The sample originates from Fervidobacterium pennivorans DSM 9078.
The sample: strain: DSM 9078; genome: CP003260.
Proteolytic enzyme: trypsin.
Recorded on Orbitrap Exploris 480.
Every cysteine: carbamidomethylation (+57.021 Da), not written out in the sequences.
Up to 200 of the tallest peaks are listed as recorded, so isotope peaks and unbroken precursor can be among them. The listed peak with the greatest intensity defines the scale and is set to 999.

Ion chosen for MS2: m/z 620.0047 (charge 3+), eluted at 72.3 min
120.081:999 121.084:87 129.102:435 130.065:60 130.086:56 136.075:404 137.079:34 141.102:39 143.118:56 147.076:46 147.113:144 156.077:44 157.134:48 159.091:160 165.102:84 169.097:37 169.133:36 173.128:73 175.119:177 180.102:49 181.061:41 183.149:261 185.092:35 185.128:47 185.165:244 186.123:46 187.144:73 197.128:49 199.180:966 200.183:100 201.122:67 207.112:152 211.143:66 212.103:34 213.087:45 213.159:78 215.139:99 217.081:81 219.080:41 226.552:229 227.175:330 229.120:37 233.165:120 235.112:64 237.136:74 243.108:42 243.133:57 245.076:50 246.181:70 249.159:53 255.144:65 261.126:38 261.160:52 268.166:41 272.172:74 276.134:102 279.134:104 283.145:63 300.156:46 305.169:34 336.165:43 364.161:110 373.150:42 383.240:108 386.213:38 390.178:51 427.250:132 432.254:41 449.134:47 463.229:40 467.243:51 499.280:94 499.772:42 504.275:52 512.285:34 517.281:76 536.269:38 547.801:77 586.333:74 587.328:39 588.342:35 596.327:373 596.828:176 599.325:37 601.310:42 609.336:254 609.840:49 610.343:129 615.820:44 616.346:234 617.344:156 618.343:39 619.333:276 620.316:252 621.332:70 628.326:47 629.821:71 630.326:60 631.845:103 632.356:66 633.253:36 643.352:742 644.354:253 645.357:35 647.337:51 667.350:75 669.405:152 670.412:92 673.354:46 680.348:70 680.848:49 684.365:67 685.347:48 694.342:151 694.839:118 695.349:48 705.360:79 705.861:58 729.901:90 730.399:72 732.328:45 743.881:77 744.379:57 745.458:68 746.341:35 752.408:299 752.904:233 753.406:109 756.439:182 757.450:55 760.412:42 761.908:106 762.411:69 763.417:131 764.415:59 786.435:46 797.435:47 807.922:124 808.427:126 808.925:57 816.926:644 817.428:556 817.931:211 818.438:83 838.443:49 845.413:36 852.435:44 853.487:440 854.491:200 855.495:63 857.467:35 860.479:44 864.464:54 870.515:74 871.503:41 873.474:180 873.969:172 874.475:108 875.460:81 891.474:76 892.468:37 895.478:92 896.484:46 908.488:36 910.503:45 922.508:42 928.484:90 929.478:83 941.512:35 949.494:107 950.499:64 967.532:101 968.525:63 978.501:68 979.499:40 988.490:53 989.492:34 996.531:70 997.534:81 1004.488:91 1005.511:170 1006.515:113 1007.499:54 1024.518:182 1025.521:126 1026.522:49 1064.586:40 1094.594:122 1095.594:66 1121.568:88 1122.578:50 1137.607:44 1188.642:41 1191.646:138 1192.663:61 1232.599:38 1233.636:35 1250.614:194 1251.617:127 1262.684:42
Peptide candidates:
1) KM[Oxidation]QIVFQNPIGSLNPR - secure, 99%
Modifications: oxidation on M2 | Formula: C82H136N24O23S | Precursor mass error: -0.4 ppm | Protein: Oligopeptide/dipeptide ABC transporter, ATP-binding protein (Ferpe_1836, H9UEE4) | Precursor neutral mass: 1856.992 Da | Stretches of unproven order: K1-M2, Q3-I4, S12-L13
Peak identities:
* 120.081 = imm F
* 121.084 = imm F+i
* 175.119 = y1
* 255.144 = y2-NH3
* 268.166 = internal-PIG
* 272.172 = y2
* 276.134 = b2
* 386.213 = y3
* 390.178 = internal-FQN
* 427.250 = y8(2+)
* 517.281 = b4
* 586.333 = y5
* 599.325 = b5-NH3
* 616.346 = b5
* 617.344 = b5+i
* 618.343 = b5+2i
* 628.326 = b11-NH3(2+)
* 643.352 = y6
* 644.354 = y6+i
* 645.357 = y6+2i
* 756.439 = y7
* 763.417 = b6
* 764.415 = b6+i
* 853.487 = y8
* 854.491 = y8+i
* 855.495 = y8+2i
* 873.474 = b7-H2O
* 874.475 = b7-H2O+i
* 891.474 = b7
* 967.532 = y9
* 988.490 = b8-NH3
* 989.492 = b8-NH3+i
* 1005.511 = b8
* 1006.515 = b8+i
Probable co-eluting peptide: LLEGLDRLPGWPEHVK/3 at m/z 620.34, with y1 147.113, b2 227.175, y2 246.181, y3 383.240, y4 512.285, y5 609.336, y7 852.435, y8 949.494